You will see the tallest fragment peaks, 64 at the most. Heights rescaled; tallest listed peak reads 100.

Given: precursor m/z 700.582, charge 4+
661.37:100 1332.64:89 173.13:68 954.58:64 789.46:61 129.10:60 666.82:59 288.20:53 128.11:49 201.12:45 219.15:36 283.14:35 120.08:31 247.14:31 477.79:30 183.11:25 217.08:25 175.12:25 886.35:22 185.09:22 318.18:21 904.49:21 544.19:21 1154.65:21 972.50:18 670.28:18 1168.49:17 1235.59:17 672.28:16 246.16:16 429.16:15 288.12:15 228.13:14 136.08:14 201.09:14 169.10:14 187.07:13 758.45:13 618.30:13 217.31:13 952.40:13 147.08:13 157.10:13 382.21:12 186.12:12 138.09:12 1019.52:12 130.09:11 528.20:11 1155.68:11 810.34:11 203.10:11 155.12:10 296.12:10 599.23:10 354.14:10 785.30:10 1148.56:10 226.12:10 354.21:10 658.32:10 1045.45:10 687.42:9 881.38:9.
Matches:
1) VTTDAASSHTDPANVPSEDDKPFEIR [0.90]
Mods: none; Chemical formula: C118H183N33O46; Bond coverage: 10 of 25; Cleavage: one end was not made by the enzyme
Matched peaks: Imm-F (120.08), int(PS-CO) (157.10), int(PA) (169.10), a(2) (173.13), y(1) (175.12), b(2)-H2O (183.11), int(PS) (185.09), int(DA) (187.07), b(2) (201.12), int(TT) (203.10), int(TD) (217.08), int(PAN) (283.14), int(TDA) (288.12), y(2) (288.20), int(HTD) (354.14), int(PANV) (382.21), int(PSED) (429.16), int(PSEDD) (544.19), y(10)++ (618.30), y(5) (661.37), y(11)++ (666.82), y(6) (789.46), y(7) (904.49), y(8) (1019.52), y(9) (1148.56), y(10) (1235.59), y(11) (1332.64)

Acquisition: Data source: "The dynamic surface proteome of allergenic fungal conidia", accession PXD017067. The sample: organism: Alternaria alternata; material: resting conidia. Proteins were cut into peptides with trypsin. Data acquired on Q Exactive.